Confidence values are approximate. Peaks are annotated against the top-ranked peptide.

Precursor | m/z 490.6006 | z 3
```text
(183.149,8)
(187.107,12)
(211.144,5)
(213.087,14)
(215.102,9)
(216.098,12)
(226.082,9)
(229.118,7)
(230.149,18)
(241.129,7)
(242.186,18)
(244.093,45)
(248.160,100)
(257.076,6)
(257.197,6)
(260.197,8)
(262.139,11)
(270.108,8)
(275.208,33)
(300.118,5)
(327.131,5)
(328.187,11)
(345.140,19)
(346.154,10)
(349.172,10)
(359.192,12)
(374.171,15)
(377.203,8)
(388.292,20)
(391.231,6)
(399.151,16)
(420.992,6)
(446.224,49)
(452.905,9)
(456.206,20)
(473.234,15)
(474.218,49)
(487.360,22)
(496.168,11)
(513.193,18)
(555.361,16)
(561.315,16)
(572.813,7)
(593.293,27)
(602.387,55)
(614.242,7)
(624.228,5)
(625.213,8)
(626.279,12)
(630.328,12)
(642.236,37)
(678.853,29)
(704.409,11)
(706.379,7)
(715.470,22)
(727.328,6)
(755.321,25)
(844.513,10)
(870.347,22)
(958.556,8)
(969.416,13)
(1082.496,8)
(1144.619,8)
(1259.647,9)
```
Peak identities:
mz,ion
275.208,y2 +KK
388.292,y3 +L
487.360,y4 +V
602.387,y5 +D
715.470,y6 +L
844.513,y7 +E
958.556,y8 +N
1144.619,y10 +GE
572.813,y10(2+)
1259.647,y11 +N[Deamidated]
630.328,y11(2+)
678.853,y12(2+) +P
452.905,y12(3+)
211.144,b2 +IP
626.279,b6
755.321,b7 +E
1082.496,b10 +LDV
257.197,y2-H2O
183.149,a2
727.328,a7
270.108,internal PN[Deamidated]G
328.187,internal LDV
399.151,internal PN[Deamidated]GE
513.193,internal PN[Deamidated]GEN
642.236,internal PN[Deamidated]GENE
Candidates:
1. IPN[Deamidated]GENELDVLKK, near certain, 99%
Modifications: deamidation on N3 | Monoisotopic mass: 1468.7773 Da | Error: +1.8 ppm | Explained intensity: 39% | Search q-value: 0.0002 | Protein: DUF4295 domain-containing protein (CT1041, Q8KDK6) | Observed mass: 1468.780 Da

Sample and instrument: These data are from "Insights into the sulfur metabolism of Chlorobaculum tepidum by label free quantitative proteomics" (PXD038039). Sample: Chlorobaculum tepidum TLS. Conditions of this sample: material: whole cell lysate; time: 20 hours post incubation. Cleaved with trypsin. Fragmentation: HCD.